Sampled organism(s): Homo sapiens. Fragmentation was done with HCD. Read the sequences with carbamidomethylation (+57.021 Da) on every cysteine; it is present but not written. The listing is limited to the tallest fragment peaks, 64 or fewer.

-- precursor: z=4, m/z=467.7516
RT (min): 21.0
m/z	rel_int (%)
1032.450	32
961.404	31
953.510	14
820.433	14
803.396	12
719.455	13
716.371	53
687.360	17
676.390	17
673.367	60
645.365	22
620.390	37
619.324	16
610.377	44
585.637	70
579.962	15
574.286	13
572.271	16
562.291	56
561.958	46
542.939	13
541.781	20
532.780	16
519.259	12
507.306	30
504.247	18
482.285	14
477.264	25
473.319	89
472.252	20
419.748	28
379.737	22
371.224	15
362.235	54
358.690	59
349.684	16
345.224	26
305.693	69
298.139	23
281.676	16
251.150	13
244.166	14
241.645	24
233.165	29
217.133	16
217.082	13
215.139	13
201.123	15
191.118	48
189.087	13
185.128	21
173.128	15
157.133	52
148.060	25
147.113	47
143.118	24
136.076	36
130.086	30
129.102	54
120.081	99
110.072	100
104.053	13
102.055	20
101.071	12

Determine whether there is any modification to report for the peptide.
Yes. Modification list: deamidation on N9.

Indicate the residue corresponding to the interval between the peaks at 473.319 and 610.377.
Difference 137.058, in line with histidine (H) (residue mass 137.059).

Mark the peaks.
147.113 y1; 473.319 y4; 610.377 y5; 305.693 y5^2; 362.235 y6^2; 419.748 y7^2; 953.510 y8; 477.264 y8^2; 541.781 y9^2; 561.958 y14^3; 585.637 y15^3; 185.128 b2; 687.360 b6; 129.102 y1-H2O; 130.086 y1-NH3; 532.780 y9-H2O^2; 157.133 a2; 101.071 Q immonium; 102.055 E immonium; 104.053 M immonium; 110.072 H immonium; 562.291 y14^3 isotope

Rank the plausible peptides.
LAMRQSVEN[+0.9840]DIHGLRK
Chance of being right: 99%
Competing matches: n/a